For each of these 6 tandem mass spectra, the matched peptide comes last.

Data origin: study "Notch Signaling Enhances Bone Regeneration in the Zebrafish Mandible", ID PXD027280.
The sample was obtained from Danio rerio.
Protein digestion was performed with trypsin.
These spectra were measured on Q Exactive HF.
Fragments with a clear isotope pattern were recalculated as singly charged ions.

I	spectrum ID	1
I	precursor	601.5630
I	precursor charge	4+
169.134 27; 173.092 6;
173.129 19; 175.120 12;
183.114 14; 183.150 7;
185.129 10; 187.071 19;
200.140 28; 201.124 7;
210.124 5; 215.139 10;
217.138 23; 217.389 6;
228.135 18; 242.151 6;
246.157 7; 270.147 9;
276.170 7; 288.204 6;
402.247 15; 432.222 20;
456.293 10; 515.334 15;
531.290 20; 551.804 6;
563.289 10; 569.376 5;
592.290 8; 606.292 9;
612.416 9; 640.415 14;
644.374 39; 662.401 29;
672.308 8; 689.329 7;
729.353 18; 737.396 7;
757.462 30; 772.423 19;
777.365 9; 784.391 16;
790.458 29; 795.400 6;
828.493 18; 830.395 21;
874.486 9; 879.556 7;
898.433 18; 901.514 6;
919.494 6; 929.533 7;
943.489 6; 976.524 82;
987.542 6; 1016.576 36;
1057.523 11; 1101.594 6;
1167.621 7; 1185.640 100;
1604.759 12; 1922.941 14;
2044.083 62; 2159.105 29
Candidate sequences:
* IMDPIERPSPPLNLTHSEQTK - probable, 90%
Fragment assignments: 2044.083 [y18]; 2159.105 [y19]; 217.138 [a2]; 830.395 [y7]; 729.353 [y6]; 1057.523 [y9]; 592.290 [y5]; 943.489 [y8]

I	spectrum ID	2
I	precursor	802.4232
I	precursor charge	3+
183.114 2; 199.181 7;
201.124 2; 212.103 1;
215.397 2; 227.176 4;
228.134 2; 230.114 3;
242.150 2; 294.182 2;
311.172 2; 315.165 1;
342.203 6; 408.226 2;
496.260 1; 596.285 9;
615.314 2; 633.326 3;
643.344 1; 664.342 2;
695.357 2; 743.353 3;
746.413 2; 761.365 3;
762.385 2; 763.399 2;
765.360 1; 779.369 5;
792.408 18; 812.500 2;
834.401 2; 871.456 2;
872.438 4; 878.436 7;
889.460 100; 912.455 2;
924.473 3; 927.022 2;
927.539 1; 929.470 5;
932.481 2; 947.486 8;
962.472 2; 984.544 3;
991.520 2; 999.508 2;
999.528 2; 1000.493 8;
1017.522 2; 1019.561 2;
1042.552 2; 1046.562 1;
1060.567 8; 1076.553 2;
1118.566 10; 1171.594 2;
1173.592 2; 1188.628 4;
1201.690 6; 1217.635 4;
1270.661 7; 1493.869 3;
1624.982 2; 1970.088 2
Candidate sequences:
* LLDFGSLSNLQVTQPPVGMNFK - secure, 99%
Fragment assignments: 889.460 [y8]; 792.408 [y7]; 1118.566 [y10]; 596.285 [y5]; 947.486 [b9]; 1060.567 [b10]; 1000.493 [y9-NH3]; 199.181 [a2]; 1270.661 [b12-NH3]; 342.203 [b3]; 929.470 [b9-H2O]; 1217.635 [y11]; 872.438 [y8-NH3]; 227.176 [b2]; 1188.628 [b11]; 230.114 [TQ internal]; 633.326 [b6]; 746.413 [b7]; 408.226 [y3]; 201.124 [SL internal]; 1042.552 [b10-H2O]; 695.357 [y6]; 615.314 [b6-H2O]; 228.134 [NL internal]; 294.182 [y2]; 1017.522 [y9]; 1171.594 [b11-NH3]; 242.150 [LQ internal]; 664.342 [y12-H2O++]; 183.114 [SL-H2O internal]; 212.103 [TQ-H2O internal]; 315.165 [LSN internal]

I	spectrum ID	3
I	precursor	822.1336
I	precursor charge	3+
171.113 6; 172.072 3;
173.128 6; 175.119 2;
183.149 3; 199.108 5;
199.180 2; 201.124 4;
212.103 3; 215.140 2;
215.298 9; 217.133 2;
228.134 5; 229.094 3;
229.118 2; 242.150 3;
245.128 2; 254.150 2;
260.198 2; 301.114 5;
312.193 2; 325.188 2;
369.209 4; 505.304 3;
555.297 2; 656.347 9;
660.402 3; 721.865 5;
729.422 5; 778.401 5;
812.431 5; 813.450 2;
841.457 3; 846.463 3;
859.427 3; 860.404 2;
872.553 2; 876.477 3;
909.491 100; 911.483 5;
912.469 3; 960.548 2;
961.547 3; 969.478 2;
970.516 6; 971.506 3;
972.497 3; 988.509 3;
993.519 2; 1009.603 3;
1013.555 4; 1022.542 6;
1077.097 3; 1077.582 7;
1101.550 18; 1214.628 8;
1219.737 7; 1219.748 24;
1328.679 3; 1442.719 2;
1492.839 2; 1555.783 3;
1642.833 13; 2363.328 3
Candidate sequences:
* TPIGAFNGTLSSVPLHELGTLVIK - probable, 90%
Fragment assignments: 1219.737 [y11]; 171.113 [a2]; 199.108 [b2]; 369.209 [b4]; 242.150 [IGA internal]; 505.304 [y9++]; 859.427 [b9]; 988.509 [b20-NH3++]; 1077.097 [y21++]; 2363.328 [y23]; 972.497 [b10]; 1009.603 [y9]; 312.193 [b3]; 260.198 [y2]; 872.553 [y8]

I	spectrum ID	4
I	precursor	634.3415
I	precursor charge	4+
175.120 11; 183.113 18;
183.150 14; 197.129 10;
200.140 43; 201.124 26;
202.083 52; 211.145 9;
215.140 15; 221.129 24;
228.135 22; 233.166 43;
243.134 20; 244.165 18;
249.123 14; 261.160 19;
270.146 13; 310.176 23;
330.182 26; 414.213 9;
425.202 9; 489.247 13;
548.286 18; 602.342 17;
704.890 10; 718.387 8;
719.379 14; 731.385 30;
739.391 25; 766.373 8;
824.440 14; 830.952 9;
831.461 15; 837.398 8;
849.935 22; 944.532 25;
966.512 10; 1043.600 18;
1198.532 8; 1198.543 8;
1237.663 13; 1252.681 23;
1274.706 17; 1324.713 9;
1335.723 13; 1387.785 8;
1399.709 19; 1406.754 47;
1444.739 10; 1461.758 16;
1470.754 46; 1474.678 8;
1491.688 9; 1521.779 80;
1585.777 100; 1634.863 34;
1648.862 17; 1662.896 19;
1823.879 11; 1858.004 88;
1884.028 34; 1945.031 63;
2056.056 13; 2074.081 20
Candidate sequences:
* VTFLESPISVHSGTINIHINMPK - secure, 99%
Fragment assignments: 1858.004 [y17]; 1945.031 [y18]; 731.385 [y13++]; 330.182 [b3-H2O]; 201.124 [b2]; 739.391 [y6]; 2074.081 [y19]; 244.165 [y2]; 183.113 [b2-H2O]; 602.342 [y5]; 1461.758 [y13]; 824.440 [y15++]; 719.379 [b14-H2O++]; 2056.056 [y19-H2O]; 489.247 [y4]; 1237.663 [y11]; 966.512 [y8]; 1444.739 [y13-NH3]; 1324.713 [y12]

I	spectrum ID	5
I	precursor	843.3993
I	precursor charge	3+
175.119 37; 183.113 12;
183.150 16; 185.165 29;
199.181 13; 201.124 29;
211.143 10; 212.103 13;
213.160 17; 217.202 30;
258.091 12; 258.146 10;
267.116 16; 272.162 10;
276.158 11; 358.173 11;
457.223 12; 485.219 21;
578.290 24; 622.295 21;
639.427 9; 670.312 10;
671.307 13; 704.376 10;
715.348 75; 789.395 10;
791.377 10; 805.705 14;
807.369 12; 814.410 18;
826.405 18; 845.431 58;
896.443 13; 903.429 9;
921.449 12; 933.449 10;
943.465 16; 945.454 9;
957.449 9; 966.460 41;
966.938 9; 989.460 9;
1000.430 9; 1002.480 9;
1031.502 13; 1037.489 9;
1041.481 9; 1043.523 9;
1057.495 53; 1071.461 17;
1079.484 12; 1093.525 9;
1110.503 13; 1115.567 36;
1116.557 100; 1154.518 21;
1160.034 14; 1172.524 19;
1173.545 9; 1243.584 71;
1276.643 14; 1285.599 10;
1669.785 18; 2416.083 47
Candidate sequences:
* LPC[Carbamidomethyl]GGIGVDSDTIWNEVHSSSAAR - probable, 90%
Fragment assignments: 715.348 [y7]; 1243.584 [y11]; 1057.495 [y10]; 175.119 [y1]; 578.290 [y6]; 1154.518 [b12-H2O]; 485.219 [b5]; 622.295 [y11++]; 1172.524 [b12]; 814.410 [y8]; 1071.461 [b11]; 943.465 [y9]; 183.150 [a2]; 805.705 [y23+++]; 457.223 [a5]; 358.173 [y7++]; 670.312 [y12-NH3++]; 1285.599 [b13]; 211.143 [b2]; 966.938 [b18-H2O++]; 957.449 [y18-NH3++]

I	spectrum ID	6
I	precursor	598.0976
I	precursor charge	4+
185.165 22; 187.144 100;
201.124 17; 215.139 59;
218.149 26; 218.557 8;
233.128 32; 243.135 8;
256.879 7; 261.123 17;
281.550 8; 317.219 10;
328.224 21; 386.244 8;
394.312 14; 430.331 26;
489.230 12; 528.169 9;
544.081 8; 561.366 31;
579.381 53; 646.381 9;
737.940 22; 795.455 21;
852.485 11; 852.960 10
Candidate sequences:
* TLLVPYLDSLVQHLHVIMVAK - probable, 90%
Fragment assignments: 187.144 [a2]; 215.139 [b2]; 233.128 [PY-CO internal]; 218.149 [y2]; 737.940 [y13++]; 328.224 [b3]; 795.455 [y14++]; 201.124 [y2-NH3]; 261.123 [PY internal]; 317.219 [y3]